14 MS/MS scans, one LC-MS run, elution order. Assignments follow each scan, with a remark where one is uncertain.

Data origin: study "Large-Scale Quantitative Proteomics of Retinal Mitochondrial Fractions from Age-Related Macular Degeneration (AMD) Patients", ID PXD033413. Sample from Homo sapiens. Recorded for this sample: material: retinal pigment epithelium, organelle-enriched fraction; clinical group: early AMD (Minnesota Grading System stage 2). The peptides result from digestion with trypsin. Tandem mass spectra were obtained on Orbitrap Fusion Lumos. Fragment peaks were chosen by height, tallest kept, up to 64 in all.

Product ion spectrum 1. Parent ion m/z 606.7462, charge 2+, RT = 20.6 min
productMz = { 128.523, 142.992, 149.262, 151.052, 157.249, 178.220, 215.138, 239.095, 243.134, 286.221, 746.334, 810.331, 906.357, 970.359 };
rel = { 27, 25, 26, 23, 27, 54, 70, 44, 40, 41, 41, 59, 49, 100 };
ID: LEC[+57.0215]GGSAM[+15.9949]EDK - 60%
Fragment assignments: y9 970.359; a2 215.138; y8 810.331; y9-CH4SO 906.357; y8-CH4SO 746.334; b2 243.134

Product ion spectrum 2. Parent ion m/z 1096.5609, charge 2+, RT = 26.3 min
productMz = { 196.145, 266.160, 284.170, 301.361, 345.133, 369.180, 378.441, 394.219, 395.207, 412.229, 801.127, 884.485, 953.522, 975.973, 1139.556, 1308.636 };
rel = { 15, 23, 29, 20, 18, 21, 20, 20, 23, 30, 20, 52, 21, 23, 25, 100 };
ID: LKKEEQQPEEEEALVQHK - 90%
Modified residues: none | Calculated mass: 2191.1121 Da
Fragment assignments: y11 1308.636; b7 884.485; y3 412.229; y2 284.170; y3-NH3 395.207; y2-H2O 266.160; y16 2+ 975.973; y8 953.522; y3-H2O 394.219

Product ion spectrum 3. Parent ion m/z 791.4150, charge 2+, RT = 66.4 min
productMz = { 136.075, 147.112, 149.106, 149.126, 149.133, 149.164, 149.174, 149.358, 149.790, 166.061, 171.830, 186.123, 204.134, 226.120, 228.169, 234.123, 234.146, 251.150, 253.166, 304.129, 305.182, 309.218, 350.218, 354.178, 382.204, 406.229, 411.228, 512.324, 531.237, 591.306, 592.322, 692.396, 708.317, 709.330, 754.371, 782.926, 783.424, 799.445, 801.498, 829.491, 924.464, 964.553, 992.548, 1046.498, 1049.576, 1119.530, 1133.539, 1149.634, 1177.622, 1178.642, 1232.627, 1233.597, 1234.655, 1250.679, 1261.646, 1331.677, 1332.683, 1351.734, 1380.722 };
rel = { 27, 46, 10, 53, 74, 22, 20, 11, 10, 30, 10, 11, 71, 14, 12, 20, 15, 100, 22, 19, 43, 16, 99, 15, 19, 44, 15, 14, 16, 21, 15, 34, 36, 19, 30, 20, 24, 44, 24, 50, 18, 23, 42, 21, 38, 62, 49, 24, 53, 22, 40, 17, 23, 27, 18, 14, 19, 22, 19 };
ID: IHVLPSLNPDGYEK - 90%
Modified residues: none | Calculated mass: 1580.8199 Da
Fragment assignments: b2 251.150; b3 350.218; y10 1119.530; y1 147.112; y6 708.317; imm(Y) 136.075; y12 iso1 1332.683; y12 1331.677
Looks chimeric with: LREIFGLYGQTTGK, 2+, precursor 791.93. Ions: y2 204.134; y3 305.182; y4 406.229; y6 591.306; y7 754.371; b7 829.491; b8 992.548; b9 1049.576

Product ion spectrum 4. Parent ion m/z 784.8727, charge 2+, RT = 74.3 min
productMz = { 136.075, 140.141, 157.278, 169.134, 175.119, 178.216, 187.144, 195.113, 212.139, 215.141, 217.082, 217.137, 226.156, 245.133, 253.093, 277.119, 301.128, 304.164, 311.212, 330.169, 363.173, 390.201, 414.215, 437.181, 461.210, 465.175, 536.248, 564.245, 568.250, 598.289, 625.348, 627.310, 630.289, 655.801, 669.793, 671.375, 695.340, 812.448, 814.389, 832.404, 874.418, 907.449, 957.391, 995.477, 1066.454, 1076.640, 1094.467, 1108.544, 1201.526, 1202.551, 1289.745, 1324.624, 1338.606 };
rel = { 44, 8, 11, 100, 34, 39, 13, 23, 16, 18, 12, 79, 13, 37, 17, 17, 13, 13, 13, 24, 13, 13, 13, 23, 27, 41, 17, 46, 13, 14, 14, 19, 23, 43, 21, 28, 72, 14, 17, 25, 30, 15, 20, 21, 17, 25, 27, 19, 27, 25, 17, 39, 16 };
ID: LMSELYHPDDHVL - 99%
Modified residues: none | Calculated mass: 1567.7341 Da
Fragment assignments: a2 217.137; y6 695.340; int(PDDHV) 564.245; imm(Y) 136.075; int(HPDD) 465.175; y11 1324.624; b2 245.133; b7 874.418; b4 461.210; b10 1201.526; y7 832.404; int(SEL) 330.169; y8 995.477; b11 2+ 669.793; y9 1108.544; y7-H2O 814.389; b11 1338.606; y5 598.289; int(LYH) 414.215

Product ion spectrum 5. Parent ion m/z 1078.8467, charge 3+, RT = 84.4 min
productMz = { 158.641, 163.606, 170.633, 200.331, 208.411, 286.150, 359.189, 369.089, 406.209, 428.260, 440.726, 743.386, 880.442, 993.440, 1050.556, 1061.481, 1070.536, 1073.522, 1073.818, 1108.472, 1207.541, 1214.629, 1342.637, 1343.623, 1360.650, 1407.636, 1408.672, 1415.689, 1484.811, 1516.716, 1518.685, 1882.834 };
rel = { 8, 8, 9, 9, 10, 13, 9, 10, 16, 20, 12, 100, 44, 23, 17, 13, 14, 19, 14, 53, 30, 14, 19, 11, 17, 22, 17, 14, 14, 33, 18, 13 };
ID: ERPISMINEASNYNVTSDYAVHPMSPVGR - 90%
Modified residues: none | Calculated mass: 3233.5234 Da
Fragment assignments: y7 743.386; y8 880.442; y14 1516.716; y4 428.260; b12 1342.637; b24 2+ 1360.650; y10 1050.556; y13 1415.689; b9 1070.536; b2 286.150; y8 2+ 440.726

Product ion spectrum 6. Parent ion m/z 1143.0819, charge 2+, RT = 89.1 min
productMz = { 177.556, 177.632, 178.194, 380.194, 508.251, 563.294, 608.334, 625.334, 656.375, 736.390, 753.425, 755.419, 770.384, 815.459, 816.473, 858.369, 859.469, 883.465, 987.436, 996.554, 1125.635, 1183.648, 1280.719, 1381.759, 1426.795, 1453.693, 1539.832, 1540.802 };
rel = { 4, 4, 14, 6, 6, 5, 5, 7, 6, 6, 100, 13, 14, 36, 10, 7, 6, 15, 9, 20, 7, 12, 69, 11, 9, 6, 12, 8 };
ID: GDGGSTTGLSATPPASLPGSLTNVK - 60%
Fragment assignments: y13 1280.719; y8 815.459; y12 1183.648; y16 1539.832; y14 1381.759; b12-H2O 987.436

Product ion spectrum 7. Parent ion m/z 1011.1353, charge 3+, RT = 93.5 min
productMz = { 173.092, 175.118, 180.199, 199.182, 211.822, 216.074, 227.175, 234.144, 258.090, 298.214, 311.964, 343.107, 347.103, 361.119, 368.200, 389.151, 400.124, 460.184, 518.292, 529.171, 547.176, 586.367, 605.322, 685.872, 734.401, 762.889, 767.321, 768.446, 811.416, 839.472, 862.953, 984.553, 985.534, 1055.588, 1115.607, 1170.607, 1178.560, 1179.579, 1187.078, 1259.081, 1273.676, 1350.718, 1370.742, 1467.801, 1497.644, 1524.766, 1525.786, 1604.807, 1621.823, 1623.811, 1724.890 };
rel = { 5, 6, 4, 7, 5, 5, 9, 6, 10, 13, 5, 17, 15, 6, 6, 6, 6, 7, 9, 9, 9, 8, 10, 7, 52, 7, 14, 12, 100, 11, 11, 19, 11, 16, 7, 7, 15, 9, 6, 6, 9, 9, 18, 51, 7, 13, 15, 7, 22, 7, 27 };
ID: EAC[+57.0215]GELTGTVC[+57.0215]EPC[+57.0215]PPGTYIAHLNGLSK - 90%
Modified residues: carbamidomethylation on C3, carbamidomethylation on C11 and carbamidomethylation on C14 | Calculated mass: 3030.3885 Da
Fragment assignments: y14 2+ 734.401; y14 1467.801; y16 1724.890; y13 1370.742; b3-H2O 343.107; int(C[+57.0215]GE) 347.103; y7 768.446; y16 2+ 862.953; y8 839.472; int(PC[+57.0215]) 258.090; b5-H2O 529.171; b5 547.176; y5 518.292; y12 1273.676; y13 2+ 685.872; y10 1115.607; int(C[+57.0215]GEL) 460.184; int(VC[+57.0215]E) 389.151; b3 361.119; b4-H2O 400.124; y2 234.144; a2 173.092
Looks chimeric with: ILATPPQEDAPSVDIANIR, 2+, precursor 1010.54. Ions: y1 175.118; b2 227.175; b3 298.214; y5 586.367; y10 1055.588; y11 1170.607; y14 1524.766; y15 1621.823

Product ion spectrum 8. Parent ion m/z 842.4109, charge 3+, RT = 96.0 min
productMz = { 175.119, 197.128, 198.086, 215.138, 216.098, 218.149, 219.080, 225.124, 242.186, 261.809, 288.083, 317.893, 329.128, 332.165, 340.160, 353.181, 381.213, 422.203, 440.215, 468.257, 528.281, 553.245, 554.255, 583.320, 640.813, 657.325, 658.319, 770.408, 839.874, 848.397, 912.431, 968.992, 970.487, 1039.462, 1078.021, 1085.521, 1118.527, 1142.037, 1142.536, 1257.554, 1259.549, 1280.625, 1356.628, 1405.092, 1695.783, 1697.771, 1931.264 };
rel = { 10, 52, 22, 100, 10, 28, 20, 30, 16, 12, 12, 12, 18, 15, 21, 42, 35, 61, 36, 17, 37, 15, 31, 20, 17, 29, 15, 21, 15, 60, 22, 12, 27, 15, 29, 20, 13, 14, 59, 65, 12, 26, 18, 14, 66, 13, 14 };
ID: ELQSMLKPGGQVDGDEALEFYAK - 99%
Modified residues: none | Calculated mass: 2524.2156 Da
Fragment assignments: a2 215.138; y16 1695.783; y11 1257.554; y16 2+ 848.397; y10 1142.536; b3-H2O 353.181; y4 528.281; b4-H2O 440.215; y3 381.213; int(PGGQVD) 554.255; b2-H2O 225.124; y5 657.325; y20 2+ 1078.021; y2 218.149; y8 970.487; int(QS-H2O) 198.086; y6 770.408; int(PGGQ) 340.160; y9 1085.521; int(SM) 219.080; y12 1356.628; int(LK) 242.186; y16-NH3 2+ 839.874; int(SML) 332.165; y18 2+ 968.992; int(DGD) 288.083; int(QS) 216.098

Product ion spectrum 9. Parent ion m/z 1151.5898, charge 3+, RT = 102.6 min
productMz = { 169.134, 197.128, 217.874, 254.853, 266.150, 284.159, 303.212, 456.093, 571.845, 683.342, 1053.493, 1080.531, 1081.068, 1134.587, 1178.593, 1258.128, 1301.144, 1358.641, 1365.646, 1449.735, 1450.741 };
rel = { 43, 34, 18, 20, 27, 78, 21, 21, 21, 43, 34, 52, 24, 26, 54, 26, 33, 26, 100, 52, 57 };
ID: SALPVSPSISSAPVPVEIENLPQSPGTDQHDRK - 60%
Fragment assignments: y12 1365.646; int(PVS) 284.159; y21 2+ 1178.593; y19 2+ 1080.531; y27 2+ 1449.735; int(PV-CO) 169.134; y9 1053.493; int(PV) 197.128; y24 2+ 1301.144; int(PVS-H2O) 266.150; y2 303.212

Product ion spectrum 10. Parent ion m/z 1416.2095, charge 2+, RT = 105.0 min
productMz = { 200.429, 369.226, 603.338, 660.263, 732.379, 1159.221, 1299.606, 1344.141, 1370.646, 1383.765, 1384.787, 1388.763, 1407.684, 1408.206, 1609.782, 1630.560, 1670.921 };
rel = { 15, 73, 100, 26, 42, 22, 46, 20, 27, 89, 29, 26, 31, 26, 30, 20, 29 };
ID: EAMEAQIQNFGQTPSQLLIEPHPPR - 60%
Fragment assignments: y5 603.338; y12 1383.765; y3 369.226; y6 732.379; prec-NH3 2+ 1407.684; b6 660.263

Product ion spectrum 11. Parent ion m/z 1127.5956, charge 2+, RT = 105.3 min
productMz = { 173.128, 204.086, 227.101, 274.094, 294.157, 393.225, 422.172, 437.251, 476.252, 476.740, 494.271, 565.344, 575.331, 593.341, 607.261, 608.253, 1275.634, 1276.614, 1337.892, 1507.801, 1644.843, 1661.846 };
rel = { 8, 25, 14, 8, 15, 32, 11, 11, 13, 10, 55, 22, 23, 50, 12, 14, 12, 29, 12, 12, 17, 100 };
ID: VTVHGVPGPEPFTVFTINGGTK - 60%
Fragment assignments: y16 1661.846; b5 494.271; b6 593.341; int(VHGV) 393.225; b6-H2O 575.331; a6 565.344; y16-NH3 1644.843; int(VHG) 294.157; int(PE) 227.101; y5 476.252; y14 1507.801; b4 437.251; a2 173.128

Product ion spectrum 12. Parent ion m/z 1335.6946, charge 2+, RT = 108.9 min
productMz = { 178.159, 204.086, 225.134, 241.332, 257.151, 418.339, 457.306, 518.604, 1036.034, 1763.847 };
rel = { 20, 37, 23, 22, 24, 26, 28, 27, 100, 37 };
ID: ISQSALPPLPGSPAIQINGEWETHK - 60%
Fragment assignments: y19 2+ 1036.034; y16 1763.847

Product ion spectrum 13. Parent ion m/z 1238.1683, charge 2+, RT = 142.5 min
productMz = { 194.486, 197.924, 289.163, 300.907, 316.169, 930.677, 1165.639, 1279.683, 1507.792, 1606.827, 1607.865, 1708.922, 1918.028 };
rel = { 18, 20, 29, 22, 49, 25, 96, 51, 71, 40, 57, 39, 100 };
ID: IAMLEPLTVDLNPQYYLLVNR - 90%
Modified residues: none | Calculated mass: 2474.3243 Da
Fragment assignments: y16 1918.028; y9 1165.639; y12 1507.792; y10 1279.683; b3 316.169; y2 289.163

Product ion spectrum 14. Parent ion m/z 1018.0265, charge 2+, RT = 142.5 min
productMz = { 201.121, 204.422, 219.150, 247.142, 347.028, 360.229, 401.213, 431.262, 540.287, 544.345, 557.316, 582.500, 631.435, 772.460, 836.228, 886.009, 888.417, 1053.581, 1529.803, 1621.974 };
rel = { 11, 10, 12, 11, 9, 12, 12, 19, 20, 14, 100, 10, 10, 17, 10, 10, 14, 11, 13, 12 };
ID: FVLALLDLFDSEDPRER - 90%
Modified residues: none | Calculated mass: 2034.0422 Da
Fragment assignments: y4 557.316; y4-NH3 540.287; b4 431.262; b7 772.460; y7 888.417; b5 544.345; a2 219.150; b3 360.229; b2 247.142